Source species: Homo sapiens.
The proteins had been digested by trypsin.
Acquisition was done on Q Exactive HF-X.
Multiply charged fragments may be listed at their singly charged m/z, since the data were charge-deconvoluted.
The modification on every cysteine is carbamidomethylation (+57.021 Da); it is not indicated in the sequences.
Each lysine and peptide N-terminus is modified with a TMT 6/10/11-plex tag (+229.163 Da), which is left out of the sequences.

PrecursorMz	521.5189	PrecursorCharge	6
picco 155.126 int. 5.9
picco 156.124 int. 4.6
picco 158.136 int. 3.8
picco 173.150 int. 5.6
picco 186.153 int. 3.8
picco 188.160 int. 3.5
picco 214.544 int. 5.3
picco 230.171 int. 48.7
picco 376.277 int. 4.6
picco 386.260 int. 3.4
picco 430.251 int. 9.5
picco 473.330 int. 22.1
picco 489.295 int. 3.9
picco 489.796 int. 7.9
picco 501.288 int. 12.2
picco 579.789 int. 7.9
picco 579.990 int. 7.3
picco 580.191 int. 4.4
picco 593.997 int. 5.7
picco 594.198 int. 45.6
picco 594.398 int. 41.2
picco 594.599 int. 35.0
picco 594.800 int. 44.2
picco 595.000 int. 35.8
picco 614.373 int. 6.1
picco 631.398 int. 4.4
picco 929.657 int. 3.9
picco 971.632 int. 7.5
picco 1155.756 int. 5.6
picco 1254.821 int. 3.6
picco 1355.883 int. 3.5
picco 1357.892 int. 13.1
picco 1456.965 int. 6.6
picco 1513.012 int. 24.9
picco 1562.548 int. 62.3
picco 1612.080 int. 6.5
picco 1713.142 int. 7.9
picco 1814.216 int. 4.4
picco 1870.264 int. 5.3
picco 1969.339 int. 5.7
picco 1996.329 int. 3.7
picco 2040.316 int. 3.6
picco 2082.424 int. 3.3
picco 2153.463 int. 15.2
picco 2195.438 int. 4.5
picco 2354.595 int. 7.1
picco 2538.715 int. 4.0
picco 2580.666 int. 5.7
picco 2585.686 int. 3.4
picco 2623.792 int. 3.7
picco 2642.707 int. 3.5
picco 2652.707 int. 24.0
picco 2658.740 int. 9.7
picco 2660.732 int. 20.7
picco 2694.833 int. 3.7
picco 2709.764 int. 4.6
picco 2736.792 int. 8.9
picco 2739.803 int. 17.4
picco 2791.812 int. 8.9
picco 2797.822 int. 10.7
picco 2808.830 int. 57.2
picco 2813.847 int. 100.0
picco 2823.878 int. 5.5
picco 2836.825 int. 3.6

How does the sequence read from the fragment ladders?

Given a precursor m/z of 521.5189 and a charge of 6+, the neutral mass equals 3123.070 Da.

Beginning at water plus a proton (19.018), read the y ions from the C-terminus:
y1 376.277: +357.259 = K(+229.16)
y2 473.330: +97.053 = P
y4 929.657: +456.327 = a gap, perhaps K(+229.16) + V
y? 1513.012: +583.355 = an unread stretch
y? 1870.264: +357.252 = K(+229.16)
y? 1969.339: +99.075 = V
y? 2082.424: +113.085 = L/I
y? 2153.463: +71.039 = A
y? 2623.792: +470.329 = a gap, perhaps K(+229.16) + L/I
y? 2694.833: +71.041 = A
y? 2823.878: +129.045 = E
Gap from the last y ion to MH+: 300.20 = A with the terminal +229.16

b ladder, starting at 1.007 for a proton, read from the N-terminus:
b2 430.251: +429.244 = a gap, perhaps A + E, after taking off the terminal +229.16
b3 501.288: +71.037 = A
b4 614.373: +113.085 = L/I
b5 971.632: +357.259 = K(+229.16)
b7 1155.756: +184.124 = a gap, perhaps A + L/I
b8 1254.821: +99.065 = V
b9 1612.080: +357.259 = K(+229.16)
b? 2195.438: +583.358 = an unread stretch

Result: AEALKALVK(583.358 Da)(456.327 Da)PK, incomplete where a mass is shown. L = Leu or Ile.

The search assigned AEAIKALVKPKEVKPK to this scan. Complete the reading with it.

583.358: PK(tmt)E, 583.353 by calculation
456.327: VK(tmt), 456.326 by calculation
Its calculated mass is 3123.070 Da, and the precursor gives 3123.070.

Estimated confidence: 0.99
Matched peaks: {"230.171": "tag ion", "376.277": "y1+", "430.251": "b2+", "473.330": "y2+", "501.288": "b3+", "614.373": "b4+", "929.657": "y4+", "971.632": "b5+", "1155.756": "b7+", "1254.821": "b8+", "1513.012": "y7+", "1562.548": "precursor++", "1612.080": "b9+", "1870.264": "y8+", "1969.339": "y9+", "2082.424": "y10+", "2153.463": "y11+", "2195.438": "b12+", "2623.792": "y13+", "2694.833": "y14+", "2823.878": "y15+"}